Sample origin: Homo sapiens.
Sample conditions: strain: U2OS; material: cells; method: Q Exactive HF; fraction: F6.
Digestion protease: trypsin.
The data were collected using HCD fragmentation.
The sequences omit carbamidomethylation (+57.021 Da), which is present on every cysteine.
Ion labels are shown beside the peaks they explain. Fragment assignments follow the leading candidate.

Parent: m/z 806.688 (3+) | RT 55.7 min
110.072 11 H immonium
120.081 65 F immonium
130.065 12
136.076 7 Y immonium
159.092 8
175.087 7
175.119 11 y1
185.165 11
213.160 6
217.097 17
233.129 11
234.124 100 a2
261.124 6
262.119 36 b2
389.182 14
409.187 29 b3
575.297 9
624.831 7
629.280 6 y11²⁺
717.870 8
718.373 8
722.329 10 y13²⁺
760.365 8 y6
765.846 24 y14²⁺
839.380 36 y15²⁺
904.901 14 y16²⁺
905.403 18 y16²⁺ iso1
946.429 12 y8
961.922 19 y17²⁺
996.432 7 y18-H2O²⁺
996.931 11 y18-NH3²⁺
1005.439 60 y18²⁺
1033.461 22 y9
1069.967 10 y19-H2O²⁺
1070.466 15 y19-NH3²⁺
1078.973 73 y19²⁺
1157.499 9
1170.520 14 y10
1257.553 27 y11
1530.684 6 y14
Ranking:
* NFFSNMFSSVSHSGESSFTYR (firm, 99%)
Chemical formula: C107H148N28O35S | Calculated mass: 2417.0383 Da | Share of listed intensity explained: 83% | From protein: Protein SCAF11 (SCAF11, Q99590) | Protein positions: 188-208 | Organism: Homo sapiens | Precursor neutral mass: 2417.042 Da